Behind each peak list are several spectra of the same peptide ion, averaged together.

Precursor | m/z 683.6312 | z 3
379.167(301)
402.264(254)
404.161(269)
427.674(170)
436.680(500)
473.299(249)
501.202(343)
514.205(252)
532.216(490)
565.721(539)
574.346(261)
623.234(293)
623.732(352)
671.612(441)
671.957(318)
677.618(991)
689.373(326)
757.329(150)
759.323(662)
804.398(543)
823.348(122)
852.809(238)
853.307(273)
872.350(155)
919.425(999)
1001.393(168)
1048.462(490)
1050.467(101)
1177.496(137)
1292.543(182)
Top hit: EHHQPQDEEDDDTAGVVK (very high, 99%)
PTMs: none
Formula: C83H125N25O36
Bond coverage: 12 of 17
Residues whose order the peaks leave open: E1-H3, P5-Q6, V16-K18
Explained peaks:
- b6(2+), 379.167
- y4, 402.264
- b3, 404.161
- b7-H2O(2+), 427.674
- b7(2+), 436.680
- y5, 473.299
- b8(2+), 501.202
- b4-H2O, 514.205
- b4, 532.216
- b9(2+), 565.721
- y6, 574.346
- b10(2+), 623.234
- b10(2+) isotope, 623.732
- parent-H2O(3+), 677.618
- y7, 689.373
- b6, 757.329
- y14(2+), 759.323
- y8, 804.398
- y15(2+), 823.348
- b15(2+), 852.809
- b15(2+) isotope, 853.307
- b7, 872.350
- y9, 919.425
- b8, 1001.393
- y10, 1048.462
- y11, 1177.496
- y12, 1292.543

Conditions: The material is from Zea mays. Acquired with CID fragmentation.